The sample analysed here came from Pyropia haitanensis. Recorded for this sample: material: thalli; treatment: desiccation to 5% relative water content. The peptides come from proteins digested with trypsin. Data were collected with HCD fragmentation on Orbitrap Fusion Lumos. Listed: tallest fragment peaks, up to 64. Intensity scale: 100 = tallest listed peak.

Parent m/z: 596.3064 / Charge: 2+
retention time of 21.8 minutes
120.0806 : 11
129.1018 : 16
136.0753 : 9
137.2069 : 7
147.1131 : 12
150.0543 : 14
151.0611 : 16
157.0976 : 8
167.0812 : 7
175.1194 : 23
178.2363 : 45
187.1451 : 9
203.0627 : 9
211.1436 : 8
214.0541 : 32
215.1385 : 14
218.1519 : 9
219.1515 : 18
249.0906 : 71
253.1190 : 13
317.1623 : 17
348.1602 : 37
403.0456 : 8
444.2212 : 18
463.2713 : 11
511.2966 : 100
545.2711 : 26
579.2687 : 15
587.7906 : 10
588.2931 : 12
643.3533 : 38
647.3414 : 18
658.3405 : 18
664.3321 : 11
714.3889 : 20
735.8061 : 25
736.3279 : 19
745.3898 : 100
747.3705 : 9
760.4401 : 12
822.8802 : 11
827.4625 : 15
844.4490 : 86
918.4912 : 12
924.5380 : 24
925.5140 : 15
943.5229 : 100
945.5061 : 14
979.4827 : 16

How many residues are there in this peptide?
11 residues.

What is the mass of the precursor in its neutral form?
The m/z less the proton mass (1.00728), all multiplied by 2, is 1190.598 Da.

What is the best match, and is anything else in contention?
  TM(ox)VVSLTGPDR	99%

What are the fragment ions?
y1+	175.1194
int(LT-CO)	187.1451
int(LT)	215.1385
b2+	249.0906
b3+	348.1602
y4+	444.2212
y5+	545.2711
precursor-NH3++	587.7906
precursor-NH3++ 13C	588.2931
b6+	647.3414
y7+	745.3898
y8+	844.4490
y9-H2O+	925.5140
y9+	943.5229

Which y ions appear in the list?
y1, y4, y5, y7, y8 and y9.

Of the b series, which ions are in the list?
b2, b3 and b6.

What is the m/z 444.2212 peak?
The identity of the m/z 444.2212 peak is y4+: the last 4 residues (GPDR), charge 1+.